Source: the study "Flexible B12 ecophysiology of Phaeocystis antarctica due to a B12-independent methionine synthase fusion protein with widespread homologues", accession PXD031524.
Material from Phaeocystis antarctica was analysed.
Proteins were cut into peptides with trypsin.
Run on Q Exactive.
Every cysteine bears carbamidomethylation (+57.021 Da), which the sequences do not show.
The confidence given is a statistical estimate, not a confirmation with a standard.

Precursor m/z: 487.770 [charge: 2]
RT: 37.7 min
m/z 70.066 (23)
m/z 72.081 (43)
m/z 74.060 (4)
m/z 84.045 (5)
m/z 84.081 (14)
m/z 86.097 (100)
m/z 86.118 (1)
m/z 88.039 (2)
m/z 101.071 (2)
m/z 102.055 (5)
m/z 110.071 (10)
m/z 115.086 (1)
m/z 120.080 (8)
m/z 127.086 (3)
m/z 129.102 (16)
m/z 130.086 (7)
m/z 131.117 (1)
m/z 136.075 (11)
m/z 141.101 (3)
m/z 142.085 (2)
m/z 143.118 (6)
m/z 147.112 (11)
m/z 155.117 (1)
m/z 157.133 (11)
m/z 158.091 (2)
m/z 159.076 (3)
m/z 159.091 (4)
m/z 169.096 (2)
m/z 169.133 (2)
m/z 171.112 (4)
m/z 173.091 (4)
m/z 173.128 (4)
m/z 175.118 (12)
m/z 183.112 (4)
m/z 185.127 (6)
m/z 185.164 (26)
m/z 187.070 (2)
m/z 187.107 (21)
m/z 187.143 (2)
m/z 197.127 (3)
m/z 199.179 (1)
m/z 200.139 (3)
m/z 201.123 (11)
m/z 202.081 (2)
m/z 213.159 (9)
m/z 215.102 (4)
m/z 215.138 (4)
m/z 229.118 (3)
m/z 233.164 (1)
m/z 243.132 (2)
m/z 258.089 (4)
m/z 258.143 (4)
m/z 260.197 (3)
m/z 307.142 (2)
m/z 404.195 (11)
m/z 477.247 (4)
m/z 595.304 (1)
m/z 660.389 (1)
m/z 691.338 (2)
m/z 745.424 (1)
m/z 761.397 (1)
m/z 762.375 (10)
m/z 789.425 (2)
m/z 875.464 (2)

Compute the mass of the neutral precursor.
In daltons, 973.525, from (m/z − 1.00728) × 2.

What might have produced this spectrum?
#1 VLAVDCGIK, high, 99%

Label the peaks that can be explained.
147.112,y1+
260.197,y2+
477.247,y4+
691.338,y6+
762.375,y7+
875.464,y8+
213.159,b2+
129.102,y1-H2O+
130.086,y1-NH3+
185.164,a2+
143.118,AV-CO internal
157.133,LA-CO internal
171.112,AV internal
185.127,LA internal
187.107,VD-CO internal
215.102,VD internal
72.081,imm(V)
84.081,imm(K-NH3)
86.097,imm(L/I)
88.039,imm(D)

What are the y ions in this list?
y1, y2, y4, y6, y7 and y8.

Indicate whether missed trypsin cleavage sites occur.
The peptide contains none.

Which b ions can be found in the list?
b2.

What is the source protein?
Carbamoyl phosphate synthase ATP-binding domain-containing protein (PANT1444_LOCUS1868, A0A7S0DZ91), residues 210 to 218.